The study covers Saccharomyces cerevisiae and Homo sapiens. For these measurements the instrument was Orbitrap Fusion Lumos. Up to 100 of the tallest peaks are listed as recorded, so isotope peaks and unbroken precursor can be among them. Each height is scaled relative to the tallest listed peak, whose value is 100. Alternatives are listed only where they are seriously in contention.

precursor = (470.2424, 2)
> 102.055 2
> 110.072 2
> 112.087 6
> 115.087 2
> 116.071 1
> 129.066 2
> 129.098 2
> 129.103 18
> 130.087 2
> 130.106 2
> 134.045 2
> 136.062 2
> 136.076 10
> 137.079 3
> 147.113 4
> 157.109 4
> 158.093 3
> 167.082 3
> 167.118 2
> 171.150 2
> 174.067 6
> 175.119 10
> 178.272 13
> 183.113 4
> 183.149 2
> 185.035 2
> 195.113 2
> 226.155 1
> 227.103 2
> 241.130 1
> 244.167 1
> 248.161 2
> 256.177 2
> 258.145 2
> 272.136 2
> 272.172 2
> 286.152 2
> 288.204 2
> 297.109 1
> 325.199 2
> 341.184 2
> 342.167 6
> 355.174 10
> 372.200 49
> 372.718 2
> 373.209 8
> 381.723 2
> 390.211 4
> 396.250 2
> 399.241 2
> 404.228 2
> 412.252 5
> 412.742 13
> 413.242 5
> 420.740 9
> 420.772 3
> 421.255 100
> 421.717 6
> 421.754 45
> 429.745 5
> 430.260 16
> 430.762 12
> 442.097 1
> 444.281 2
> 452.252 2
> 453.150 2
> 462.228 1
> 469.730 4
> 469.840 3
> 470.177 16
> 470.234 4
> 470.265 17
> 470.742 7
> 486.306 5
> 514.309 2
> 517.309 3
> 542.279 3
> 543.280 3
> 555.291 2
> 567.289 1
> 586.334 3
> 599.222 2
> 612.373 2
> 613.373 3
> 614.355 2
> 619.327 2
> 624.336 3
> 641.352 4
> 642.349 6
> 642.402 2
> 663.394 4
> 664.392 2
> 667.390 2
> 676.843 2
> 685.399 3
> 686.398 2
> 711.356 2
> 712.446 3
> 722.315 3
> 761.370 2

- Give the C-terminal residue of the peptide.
  That is arginine (R).

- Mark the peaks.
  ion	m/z
y1 +R	175.119
y3 +TQ	404.228
y4 +L	517.309
b2 +RV	256.177
y1-H2O	157.109
y1-NH3	158.093
y2-NH3	286.152
y5-H3PO4	586.334
y6-H3PO4	685.399
b3-H3PO4	325.199
b6-H3PO4	667.390
prec-H3PO4²⁺	421.255
imm R-NH3	112.087
prec-H3PO4²⁺ isotope	421.754
y6-H3PO4 isotope	686.398

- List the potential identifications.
  RVS[+79.9663]LTQR
Estimated probability: 0.99

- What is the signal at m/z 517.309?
  Identity of m/z 517.309: y4 - the last 4 residues (LTQR), charge 1+.

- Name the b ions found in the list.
  b2.

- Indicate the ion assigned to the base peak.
  For m/z 421.255, the assignment is prec-H3PO4²⁺: the whole peptide after loss of phosphoric acid.